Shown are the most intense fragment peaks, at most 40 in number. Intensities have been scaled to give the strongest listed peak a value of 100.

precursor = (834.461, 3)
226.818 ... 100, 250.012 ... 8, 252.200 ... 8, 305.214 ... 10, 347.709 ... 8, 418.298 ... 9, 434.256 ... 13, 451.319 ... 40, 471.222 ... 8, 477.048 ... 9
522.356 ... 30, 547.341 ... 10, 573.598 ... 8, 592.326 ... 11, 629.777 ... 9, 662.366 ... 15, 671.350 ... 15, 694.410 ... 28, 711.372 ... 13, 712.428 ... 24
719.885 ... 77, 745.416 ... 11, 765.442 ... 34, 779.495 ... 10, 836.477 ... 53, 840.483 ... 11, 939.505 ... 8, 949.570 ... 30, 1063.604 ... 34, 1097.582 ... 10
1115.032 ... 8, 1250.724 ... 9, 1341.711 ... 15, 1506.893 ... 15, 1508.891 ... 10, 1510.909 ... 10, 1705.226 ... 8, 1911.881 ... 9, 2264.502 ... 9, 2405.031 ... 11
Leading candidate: (tmtpro)-ELFAALNPPFEQQW(kyn)AK(tmtpro)
Reliability: fairly high, 90%
PTMs: a TMTpro tag on the N-terminus, oxidation to kynurenine on W14 and a TMTpro tag on K16
Formula: C105[13C]14H179N23[15N]4O31
Explained intensity: 62%
Bonds covered: 13 of 15
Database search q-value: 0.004
Observed mass: 2500.361 Da
Order not shown by the fragments: P9-F10, E11-Q12
Explained peaks:
| m/z | ion |
|---|---|
| 451.319 | y1 |
| 522.356 | y2 |
| 712.428 | y3 |
| 840.483 | y4 |
| 1097.582 | y6 |
| 1341.711 | y8 |
| 671.350 | y8++ |
| 719.885 | y9++ |
| 434.256 | b1 |
| 547.341 | b2 |
| 694.410 | b3 |
| 765.442 | b4 |
| 836.477 | b5 |
| 949.570 | b6 |
| 1063.604 | b7 |
| 662.366 | y8-H2O++ |
| 711.372 | y9-NH3++ |
| 471.222 | int PPFE |
| 305.214 | tag ion |

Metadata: Cleavage enzyme: trypsin. What were the spectra measured on? Orbitrap Fusion Lumos.